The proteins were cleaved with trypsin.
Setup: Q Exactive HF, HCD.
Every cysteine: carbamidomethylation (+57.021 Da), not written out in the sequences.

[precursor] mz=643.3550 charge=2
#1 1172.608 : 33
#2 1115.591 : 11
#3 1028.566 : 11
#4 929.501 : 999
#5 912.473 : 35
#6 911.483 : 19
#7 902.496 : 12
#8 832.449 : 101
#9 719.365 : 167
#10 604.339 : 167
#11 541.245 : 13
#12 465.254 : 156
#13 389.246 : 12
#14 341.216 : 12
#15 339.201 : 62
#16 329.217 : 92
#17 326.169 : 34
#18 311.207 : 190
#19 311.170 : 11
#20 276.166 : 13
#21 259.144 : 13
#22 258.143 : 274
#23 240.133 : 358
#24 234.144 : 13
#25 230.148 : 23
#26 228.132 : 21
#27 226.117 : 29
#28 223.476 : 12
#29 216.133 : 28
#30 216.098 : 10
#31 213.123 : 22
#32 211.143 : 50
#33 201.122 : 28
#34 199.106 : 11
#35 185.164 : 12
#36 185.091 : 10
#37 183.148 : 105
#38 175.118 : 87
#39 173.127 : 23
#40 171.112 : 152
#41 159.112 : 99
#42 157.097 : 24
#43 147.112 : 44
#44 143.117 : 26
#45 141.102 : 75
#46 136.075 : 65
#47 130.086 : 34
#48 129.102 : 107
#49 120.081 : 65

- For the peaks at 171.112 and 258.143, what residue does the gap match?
  The match is serine (S): gap 87.031, residue mass 87.032.

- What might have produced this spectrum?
  1. LGSVPLDSQLTR - near certain

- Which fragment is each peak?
  143.117 a2
171.112 b2
175.118 y1
183.148 internal PL-CO
211.143 internal PL
216.098 internal SQ
230.148 a3
240.133 b3-H2O
258.143 b3
276.166 y2
326.169 internal PLD
339.201 b4-H2O
389.246 y3
465.254 y8++
604.339 y5
719.365 y6
832.449 y7
911.483 y8-H2O
912.473 y8-NH3
929.501 y8
1028.566 y9
1115.591 y10